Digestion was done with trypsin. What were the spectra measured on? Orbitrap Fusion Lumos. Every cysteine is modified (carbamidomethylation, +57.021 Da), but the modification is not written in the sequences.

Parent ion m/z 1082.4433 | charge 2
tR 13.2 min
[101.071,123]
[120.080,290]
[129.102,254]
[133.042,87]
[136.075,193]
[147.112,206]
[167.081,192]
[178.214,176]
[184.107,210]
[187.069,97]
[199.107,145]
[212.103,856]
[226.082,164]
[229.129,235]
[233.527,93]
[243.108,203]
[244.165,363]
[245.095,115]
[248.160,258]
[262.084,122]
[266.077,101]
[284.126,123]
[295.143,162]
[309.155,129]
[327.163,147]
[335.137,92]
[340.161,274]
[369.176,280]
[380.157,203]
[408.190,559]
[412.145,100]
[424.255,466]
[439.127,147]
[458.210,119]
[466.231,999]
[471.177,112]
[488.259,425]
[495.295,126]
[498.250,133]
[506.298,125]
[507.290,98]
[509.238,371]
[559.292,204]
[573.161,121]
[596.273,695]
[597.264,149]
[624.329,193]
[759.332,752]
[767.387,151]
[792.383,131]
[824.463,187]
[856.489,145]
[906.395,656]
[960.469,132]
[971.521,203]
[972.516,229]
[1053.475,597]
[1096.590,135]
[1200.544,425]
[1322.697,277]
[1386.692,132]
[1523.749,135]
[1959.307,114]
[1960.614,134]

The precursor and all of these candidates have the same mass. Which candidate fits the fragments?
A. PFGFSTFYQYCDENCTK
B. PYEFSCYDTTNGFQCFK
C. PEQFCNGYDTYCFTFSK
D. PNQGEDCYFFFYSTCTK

PNQGEDCYFFFYSTCTK, candidate D.

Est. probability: 0.99
Fragment ions:
m/z 101.071: Imm-Q
m/z 120.080: Imm-F
m/z 129.102: y1-H2O
m/z 133.042: Imm-C(cam)
m/z 136.075: Imm-Y
m/z 147.112: y1
m/z 184.107: a2
m/z 187.069: internal GE
m/z 212.103: b2
m/z 243.108: internal NQ
m/z 248.160: y2
m/z 262.084: internal TC
m/z 295.143: internal FF
m/z 340.161: b3
m/z 380.157: b4-NH3
m/z 408.190: y3
m/z 439.127: internal DCY
m/z 458.210: internal YFF
m/z 509.238: y4
m/z 596.273: y5
m/z 759.332: y6
m/z 906.395: y7
m/z 1053.475: y8
m/z 1200.544: y9